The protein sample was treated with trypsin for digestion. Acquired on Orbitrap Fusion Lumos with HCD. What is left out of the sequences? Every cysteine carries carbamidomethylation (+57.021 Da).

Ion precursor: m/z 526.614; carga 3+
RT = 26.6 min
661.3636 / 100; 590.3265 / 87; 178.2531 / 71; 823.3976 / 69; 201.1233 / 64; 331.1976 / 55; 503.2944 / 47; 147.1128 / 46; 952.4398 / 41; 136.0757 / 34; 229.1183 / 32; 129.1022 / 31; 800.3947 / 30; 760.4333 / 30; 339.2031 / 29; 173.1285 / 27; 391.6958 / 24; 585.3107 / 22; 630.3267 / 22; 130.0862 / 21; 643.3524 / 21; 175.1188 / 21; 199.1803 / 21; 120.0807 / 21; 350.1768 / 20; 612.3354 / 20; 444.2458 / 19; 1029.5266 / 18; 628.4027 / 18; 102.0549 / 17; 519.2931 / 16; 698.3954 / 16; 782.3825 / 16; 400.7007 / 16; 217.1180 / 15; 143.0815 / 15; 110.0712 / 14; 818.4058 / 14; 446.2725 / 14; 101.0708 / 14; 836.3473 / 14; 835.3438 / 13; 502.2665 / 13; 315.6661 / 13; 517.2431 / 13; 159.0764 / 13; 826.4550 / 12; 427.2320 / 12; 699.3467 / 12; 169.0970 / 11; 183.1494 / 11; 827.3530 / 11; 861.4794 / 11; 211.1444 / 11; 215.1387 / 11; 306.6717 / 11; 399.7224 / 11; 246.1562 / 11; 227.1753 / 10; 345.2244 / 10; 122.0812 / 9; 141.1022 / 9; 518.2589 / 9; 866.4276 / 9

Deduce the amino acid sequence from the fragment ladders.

Converting the precursor at m/z 526.614 (3+) to neutral mass gives 1576.820 Da.

y series | from C-terminus | start H2O + H+ (19.018):
y1 175.1188: +156.1010 = R
y2 246.1562: +71.0374 = A
y3 345.2244: +99.0682 = V
y4 446.2725: +101.0481 = T
y5 503.2944: +57.0219 = G
y6 590.3265: +87.0321 = S
y7 661.3636: +71.0371 = A
y8 760.4333: +99.0697 = V
y9 861.4794: +101.0461 = T
Difference between MH+ and the last y ion: 716.35 = an open gap

b series | from N-terminus | start H+ (1.007):
b2 211.1444: +210.1371 = possibly L/I + P
b3 339.2031: +128.0587 = Q
b4 502.2665: +163.0634 = Y
b5 630.3267: +128.0602 = Q
b7 818.4058: +188.0791 = possibly G + M, or S + T

Given the precursor mass, the b ion at 630.3267 and the y ion at 861.4794 break bonds that are 87.03 apart: S

Combined: <gap 210.1371>QYQSTVASGTVAR. These steps give only the mass of each gap.

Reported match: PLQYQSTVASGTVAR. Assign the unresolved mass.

PL accounts for the 210.1371 gap (calc. 210.137).
The peptide's calculated mass is 1576.821 Da.

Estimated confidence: near certain, 99%
Assigned peaks: 661.3636 -> y7, 590.3265 -> y6, 503.2944 -> y5, 136.0757 -> immonium Y, 800.3947 -> b7-H2O, 760.4333 -> y8, 339.2031 -> b3, 630.3267 -> b5, 643.3524 -> y7-H2O, 175.1188 -> y1, 818.4058 -> b7, 446.2725 -> y4, 101.0708 -> immonium Q, 502.2665 -> b4, 699.3467 -> b6-H2O, 183.1494 -> a2, 861.4794 -> y9, 211.1444 -> b2, 246.1562 -> y2, 345.2244 -> y3